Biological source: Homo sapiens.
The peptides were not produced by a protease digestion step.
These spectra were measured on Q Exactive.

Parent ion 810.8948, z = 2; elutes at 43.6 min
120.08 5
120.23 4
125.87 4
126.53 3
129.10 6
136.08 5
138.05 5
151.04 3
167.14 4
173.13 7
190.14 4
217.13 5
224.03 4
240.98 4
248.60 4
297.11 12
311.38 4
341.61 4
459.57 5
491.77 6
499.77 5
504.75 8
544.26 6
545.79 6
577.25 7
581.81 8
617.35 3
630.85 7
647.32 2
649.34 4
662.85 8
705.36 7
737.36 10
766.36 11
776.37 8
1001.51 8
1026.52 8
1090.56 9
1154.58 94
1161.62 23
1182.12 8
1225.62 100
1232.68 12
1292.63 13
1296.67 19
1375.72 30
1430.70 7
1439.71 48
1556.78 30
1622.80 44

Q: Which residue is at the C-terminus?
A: The residue is tyrosine (Y).

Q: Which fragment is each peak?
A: 120.08 [imm F], 136.08 [imm Y], 217.13 [a2], 297.11 [y2], 504.75 [b8-H2O++], 662.85 [b11++], 705.36 [y12-CH4SO++], 737.36 [y12++], 766.36 [internal PDM[Oxidation]IRH], 776.37 [b6], 1001.51 [y8], 1026.52 [b8], 1154.58 [b9], 1161.62 [b10-CH4SO], 1225.62 [b10], 1375.72 [b12-CH4SO], 1439.71 [b12]

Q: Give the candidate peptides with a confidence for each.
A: FPDM[Oxidation]IRHLQAVDY
P(correct): 0.99
Not ruled out: none close